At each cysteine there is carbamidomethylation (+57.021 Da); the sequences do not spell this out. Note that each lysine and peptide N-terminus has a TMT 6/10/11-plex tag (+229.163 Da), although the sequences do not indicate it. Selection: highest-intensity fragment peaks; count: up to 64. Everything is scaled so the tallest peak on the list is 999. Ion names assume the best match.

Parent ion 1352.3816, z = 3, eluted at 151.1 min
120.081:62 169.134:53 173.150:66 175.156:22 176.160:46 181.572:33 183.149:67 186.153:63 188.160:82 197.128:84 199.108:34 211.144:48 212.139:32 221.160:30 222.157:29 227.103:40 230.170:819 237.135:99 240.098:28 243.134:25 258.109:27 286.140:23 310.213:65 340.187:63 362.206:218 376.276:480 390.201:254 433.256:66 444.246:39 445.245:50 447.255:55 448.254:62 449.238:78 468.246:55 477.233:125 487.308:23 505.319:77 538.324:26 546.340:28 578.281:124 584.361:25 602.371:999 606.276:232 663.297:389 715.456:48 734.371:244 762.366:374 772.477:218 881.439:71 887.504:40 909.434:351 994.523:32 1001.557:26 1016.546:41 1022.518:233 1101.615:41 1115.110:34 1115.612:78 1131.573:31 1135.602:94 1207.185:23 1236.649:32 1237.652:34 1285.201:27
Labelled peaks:
120.081 → imm(F)
169.134 → int(PV-28)
183.149 → int(PL-28)
197.128 → int(PV)
199.108 → int(TP)
211.144 → int(PL)
227.103 → int(EP)
230.170 → tag ion
240.098 → int(EQ-18)
243.134 → int(LE)
258.109 → int(EQ)
286.140 → int(EGV)
310.213 → int(PVI)
340.187 → int(EPL)
362.206 → a1
376.276 → y1
390.201 → b1
449.238 → a2
468.246 → int(PLEQ)
477.233 → b2
487.308 → y2-18
505.319 → y2
538.324 → int(PVIVE)
578.281 → a3
584.361 → y3-18
602.371 → y3
606.276 → b3
663.297 → b4
715.456 → y4
734.371 → a5
762.366 → b5
772.477 → y5
881.439 → a6
887.504 → y6
909.434 → b6
994.523 → a7
1016.546 → y7
1022.518 → b7
1115.110 → b18(2+)
1115.612 → b18(2+) M+1
1131.573 → y8
1135.602 → b8
1236.649 → b9
1237.652 → b9 M+1
Proposed peptides:
- CSEGVFLLTTTPRPVIVEPLEQLDDEDGLPEK	high
Modified residues: only the fixed ones | Monoisotopic mass: 4054.1226 Da | Error: +0.1 ppm | Explained intensity: 88% | Bonds covered: 18 of 31 | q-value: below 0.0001 | Taxon: Mus musculus

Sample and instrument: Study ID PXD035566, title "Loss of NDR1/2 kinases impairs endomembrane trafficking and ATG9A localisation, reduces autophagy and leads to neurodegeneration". Organism: Mus musculus. Recorded for this sample: strain: C57BL/6J background; material: hippocampus; time: postnatal day 20; extract: total proteome (phospho-enrichment flow-through), high-pH reversed-phase fraction; tmt mix: 5 control and 5 Ndr1/2 double knockout hippocampi; fraction: high-pH fraction 4. The proteins underwent trypsin digestion. For these measurements the instrument was Orbitrap Eclipse and fragmentation was done by HCD.